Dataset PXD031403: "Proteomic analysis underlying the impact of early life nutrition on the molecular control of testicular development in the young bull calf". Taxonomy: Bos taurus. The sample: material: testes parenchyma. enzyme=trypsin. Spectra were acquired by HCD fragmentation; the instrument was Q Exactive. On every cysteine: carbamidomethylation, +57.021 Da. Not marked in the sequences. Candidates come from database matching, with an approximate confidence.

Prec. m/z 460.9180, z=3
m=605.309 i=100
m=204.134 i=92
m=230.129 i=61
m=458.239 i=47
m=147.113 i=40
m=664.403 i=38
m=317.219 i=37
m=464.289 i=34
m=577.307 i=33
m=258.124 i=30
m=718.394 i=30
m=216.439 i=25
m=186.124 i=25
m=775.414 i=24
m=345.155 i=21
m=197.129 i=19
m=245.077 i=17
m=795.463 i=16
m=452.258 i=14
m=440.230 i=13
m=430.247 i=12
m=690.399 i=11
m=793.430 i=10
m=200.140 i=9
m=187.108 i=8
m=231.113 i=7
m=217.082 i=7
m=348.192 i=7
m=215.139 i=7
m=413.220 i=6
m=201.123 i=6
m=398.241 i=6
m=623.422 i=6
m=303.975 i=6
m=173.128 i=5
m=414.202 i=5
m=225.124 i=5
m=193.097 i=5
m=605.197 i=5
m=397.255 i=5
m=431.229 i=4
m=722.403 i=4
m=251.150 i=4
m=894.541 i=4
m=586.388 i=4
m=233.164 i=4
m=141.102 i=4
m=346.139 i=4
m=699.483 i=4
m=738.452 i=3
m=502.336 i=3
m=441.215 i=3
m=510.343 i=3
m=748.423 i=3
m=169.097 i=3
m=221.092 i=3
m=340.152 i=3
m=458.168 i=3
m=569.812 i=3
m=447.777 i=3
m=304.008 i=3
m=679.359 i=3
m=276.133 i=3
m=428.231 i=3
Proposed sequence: EIDEVGDLLHLK
Certainty: probable
PTMs: none
Chemical formula: C61H101N15O21
Cleavages seen: 8 of 11
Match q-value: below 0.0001
Observed mass: 1379.732 Da
Marked peaks: 147.113 (y1) | 795.463 (y7) | 215.139 (a2) | 398.241 (y7++) | 623.422 (y5) | 225.124 (b2-H2O) | 397.255 (y3) | 894.541 (y8) | 738.452 (y6) | 510.343 (y4) | 340.152 (b3-H2O) | 569.812 (y10++) | 447.777 (y8++)